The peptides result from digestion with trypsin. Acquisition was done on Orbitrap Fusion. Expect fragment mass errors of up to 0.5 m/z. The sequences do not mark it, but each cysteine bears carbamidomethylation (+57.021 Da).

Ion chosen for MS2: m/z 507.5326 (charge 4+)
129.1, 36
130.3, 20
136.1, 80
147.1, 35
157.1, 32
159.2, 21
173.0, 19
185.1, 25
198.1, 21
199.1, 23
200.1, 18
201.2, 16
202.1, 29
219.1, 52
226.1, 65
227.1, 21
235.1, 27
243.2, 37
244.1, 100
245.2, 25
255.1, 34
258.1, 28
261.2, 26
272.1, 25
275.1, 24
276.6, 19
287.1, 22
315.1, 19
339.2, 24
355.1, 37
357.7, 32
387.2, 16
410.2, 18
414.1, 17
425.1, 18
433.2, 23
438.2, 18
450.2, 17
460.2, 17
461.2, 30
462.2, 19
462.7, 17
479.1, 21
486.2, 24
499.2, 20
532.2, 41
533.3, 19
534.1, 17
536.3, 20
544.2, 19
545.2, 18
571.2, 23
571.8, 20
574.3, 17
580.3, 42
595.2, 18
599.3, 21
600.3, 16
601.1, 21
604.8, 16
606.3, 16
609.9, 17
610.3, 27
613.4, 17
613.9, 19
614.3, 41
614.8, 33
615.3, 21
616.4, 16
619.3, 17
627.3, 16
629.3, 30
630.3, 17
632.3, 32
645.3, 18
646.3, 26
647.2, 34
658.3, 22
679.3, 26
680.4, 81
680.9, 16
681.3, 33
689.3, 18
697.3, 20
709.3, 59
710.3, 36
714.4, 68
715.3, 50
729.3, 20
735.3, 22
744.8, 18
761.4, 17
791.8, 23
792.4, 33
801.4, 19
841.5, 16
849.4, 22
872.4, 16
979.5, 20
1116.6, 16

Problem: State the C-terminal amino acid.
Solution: K, that is, lysine.

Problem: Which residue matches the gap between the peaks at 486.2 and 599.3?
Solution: The interval measures 113.1 and matches leucine or isoleucine (L/I), residue mass 113.1.

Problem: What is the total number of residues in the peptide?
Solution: 17 residues long.

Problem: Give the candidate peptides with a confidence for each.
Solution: SNPQIKPHFHIEIIEPK
Assignment confidence: 99%
Other candidates: none in contention

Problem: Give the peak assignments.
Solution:
129.1	y1-H2O+
147.1	y1+
185.1	b2-NH3+
202.1	b2+
226.1	y2-H2O+
244.1	y2+
410.2	b4-NH3+
486.2	y4+
599.3	y5+
632.3	y10++
680.4	y11++
841.5	y7+